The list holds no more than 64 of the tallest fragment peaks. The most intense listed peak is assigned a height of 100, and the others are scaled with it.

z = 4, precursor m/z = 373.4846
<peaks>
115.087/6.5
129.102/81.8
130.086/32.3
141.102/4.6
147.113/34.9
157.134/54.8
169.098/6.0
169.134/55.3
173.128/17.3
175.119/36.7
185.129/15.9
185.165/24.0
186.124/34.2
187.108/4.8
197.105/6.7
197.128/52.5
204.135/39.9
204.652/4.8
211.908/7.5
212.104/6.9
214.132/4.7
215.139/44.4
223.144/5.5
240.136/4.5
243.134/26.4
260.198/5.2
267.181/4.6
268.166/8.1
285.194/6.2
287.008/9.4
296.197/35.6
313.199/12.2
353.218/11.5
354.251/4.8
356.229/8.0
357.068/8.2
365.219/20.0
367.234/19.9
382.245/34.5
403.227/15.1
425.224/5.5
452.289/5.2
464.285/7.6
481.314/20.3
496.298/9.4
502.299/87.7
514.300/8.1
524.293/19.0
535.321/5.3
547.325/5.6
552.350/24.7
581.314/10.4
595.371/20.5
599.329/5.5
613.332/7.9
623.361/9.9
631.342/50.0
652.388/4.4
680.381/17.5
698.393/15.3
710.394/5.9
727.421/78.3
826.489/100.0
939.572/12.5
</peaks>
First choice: GKPVVAIVGRPNVGK (0.99)
Modifications: none
Formula: C67H119N21O17
Calculated mass: 1489.9093 Da
Error: +0.0 ppm
Explained intensity: 48%
Bond coverage: 9 of 14
Species: Bacillus subtilis
Observed mass: 1489.909 Da
Order not shown by the fragments: G1-K2, P3-V4, G9-R10, P11-V13
Labelled peaks:
y1	147.113
y2	204.135
y5	514.300
y7	727.421
y8	826.489
y9	939.572
b2	186.124
b4	382.245
b5	481.314
b6	552.350
y1-H2O	129.102
y1-NH3	130.086
y2-NH3	187.108
y3-H2O	285.194
y7-NH3	710.394
b2-NH3	169.098
b4-NH3	365.219
b5-NH3	464.285
b6-NH3	535.321
b6-NH3 2+	268.166
a4	354.251
internal PVV	296.197
internal VGR	313.199
internal PVVA	367.234
internal GRPN	425.224

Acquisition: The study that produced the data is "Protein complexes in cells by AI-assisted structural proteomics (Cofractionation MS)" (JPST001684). The sample was obtained from Bacillus subtilis subsp. subtilis str. 168. Sample conditions: strain: 168. Digestion protease: trypsin. Which instrument? Q Exactive.